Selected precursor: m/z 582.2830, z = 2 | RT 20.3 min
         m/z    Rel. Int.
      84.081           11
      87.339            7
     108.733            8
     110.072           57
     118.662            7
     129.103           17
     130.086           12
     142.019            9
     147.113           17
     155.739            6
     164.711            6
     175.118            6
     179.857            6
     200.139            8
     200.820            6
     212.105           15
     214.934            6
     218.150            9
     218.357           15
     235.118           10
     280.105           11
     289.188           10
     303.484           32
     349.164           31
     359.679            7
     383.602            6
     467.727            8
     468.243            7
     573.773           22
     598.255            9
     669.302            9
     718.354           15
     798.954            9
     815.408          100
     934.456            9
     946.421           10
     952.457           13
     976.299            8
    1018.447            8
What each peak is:
m/z 815.408: y7
m/z 110.072: immonium H
m/z 349.164: b3
m/z 573.773: parent-NH3++
m/z 129.103: y1-H2O
m/z 147.113: y1
m/z 718.354: y6
m/z 212.105: b2
m/z 952.457: y8
m/z 130.086: y1-NH3
m/z 84.081: immonium K-NH3
m/z 946.421: b8
m/z 235.118: internal-HP
m/z 289.188: y3
m/z 218.150: y2
m/z 669.302: internal-PHYEAA
m/z 934.456: y8-H2O
m/z 467.727: y8-H2O++
m/z 200.139: y2-H2O
m/z 359.679: y6++
Putative IDs:
  PNHPHYEAAK [confident, 99%]
Mods: none
Formula: C52H74N16O15
Precursor error: -0.4 ppm
Measured neutral mass: 1162.551 Da
Specificity: one end was not made by the enzyme

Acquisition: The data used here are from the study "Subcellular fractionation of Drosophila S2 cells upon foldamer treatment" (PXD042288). The sample derives from Drosophila melanogaster. Sample details: material: cultured cells; medium: Schneider's Drosophila medium; time: 48 h. Digest: trypsin. The peptide ions were fragmented by HCD; the mass spectrometer was Q Exactive HF.